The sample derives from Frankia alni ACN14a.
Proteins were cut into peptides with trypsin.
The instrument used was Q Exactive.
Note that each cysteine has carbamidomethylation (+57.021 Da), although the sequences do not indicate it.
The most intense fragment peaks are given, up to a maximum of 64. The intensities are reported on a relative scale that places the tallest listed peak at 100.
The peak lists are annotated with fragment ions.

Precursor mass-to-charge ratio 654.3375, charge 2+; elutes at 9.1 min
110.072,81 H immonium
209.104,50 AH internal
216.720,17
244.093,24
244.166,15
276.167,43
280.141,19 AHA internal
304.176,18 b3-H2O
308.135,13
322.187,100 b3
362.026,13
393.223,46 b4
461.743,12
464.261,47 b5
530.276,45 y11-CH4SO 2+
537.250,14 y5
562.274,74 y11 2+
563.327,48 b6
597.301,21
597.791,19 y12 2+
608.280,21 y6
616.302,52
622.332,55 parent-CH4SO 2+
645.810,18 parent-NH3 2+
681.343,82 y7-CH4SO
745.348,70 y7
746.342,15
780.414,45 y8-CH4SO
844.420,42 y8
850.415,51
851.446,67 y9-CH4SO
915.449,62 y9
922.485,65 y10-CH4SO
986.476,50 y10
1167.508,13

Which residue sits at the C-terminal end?
R (arginine).

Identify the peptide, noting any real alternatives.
{"LAHAAVHAAM(ox)SGR": 0.99}

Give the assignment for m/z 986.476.
The peak at m/z 986.476 is assigned to y10, which represents the last 10 residues (AAVHAAMSGR), charge 1+.

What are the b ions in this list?
b3, b4, b5 and b6.

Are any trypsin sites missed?
No missed cleavages.